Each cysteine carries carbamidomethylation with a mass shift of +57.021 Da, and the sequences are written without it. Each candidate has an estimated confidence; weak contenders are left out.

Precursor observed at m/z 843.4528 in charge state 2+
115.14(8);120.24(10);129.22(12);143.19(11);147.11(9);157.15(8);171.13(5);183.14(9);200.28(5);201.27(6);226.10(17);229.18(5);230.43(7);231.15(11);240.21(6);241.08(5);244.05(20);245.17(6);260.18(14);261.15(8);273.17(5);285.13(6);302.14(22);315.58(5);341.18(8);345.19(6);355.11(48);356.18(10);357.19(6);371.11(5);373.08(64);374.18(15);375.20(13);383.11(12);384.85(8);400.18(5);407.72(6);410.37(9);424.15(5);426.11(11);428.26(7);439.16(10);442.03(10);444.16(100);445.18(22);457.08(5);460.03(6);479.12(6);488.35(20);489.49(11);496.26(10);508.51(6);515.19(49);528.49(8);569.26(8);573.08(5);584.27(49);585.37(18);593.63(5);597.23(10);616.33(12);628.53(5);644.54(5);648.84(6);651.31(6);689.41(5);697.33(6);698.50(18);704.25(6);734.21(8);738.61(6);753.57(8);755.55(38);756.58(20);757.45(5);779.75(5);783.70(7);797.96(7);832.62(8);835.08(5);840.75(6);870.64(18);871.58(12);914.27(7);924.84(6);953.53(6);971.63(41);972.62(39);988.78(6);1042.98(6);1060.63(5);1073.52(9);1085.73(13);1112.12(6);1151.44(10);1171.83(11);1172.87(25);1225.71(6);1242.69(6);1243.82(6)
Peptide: [Carbamyl]-VTEAASLTDGPILDLK
Chance of being right: 0.90
Modified residues: carbamylation on the N-terminus
Molecular formula: C73H124N18O27
Monoisotopic mass: 1684.8883 Da
Cleavages seen: 13 of 15
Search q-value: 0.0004
Observed mass: 1684.891 Da
Stretches of unproven order: S6-L7, L13-D14
Annotated peaks: y1 147.11 | y2 260.18 | y4 488.35 | y6 698.50 | y7 755.55 | y8 870.64 | y9 971.63 | y11 1171.83 | y12 1242.69 | b1 143.19 | b2 244.05 | b3 373.08 | b4 444.16 | b5 515.19 | b11 1085.73 | y1-H2O 129.22 | y9-H2O 953.53 | y12-NH3 1225.71 | b2-H2O 226.10 | b3-H2O 355.11 | b4-H2O 426.11 | b6-H2O 584.27 | b7-H2O 697.33 | a1 115.14 | a3 345.19 | b3-H2O 13C 356.18 | b3 13C 374.18 | b4 13C 445.18 | b6-H2O 13C 585.37 | y7 13C 756.58 | y8 13C 871.58

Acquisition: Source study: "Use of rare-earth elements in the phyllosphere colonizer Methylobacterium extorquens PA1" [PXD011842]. The sample was obtained from Methylorubrum extorquens PA1. Sample details: strain: PA1; material: bacterial cells. Proteins were proteolysed with trypsin. Fragment spectra were generated by HCD and measured on Orbitrap Fusion. MS2 resolution: low (0.5 m/z tolerance).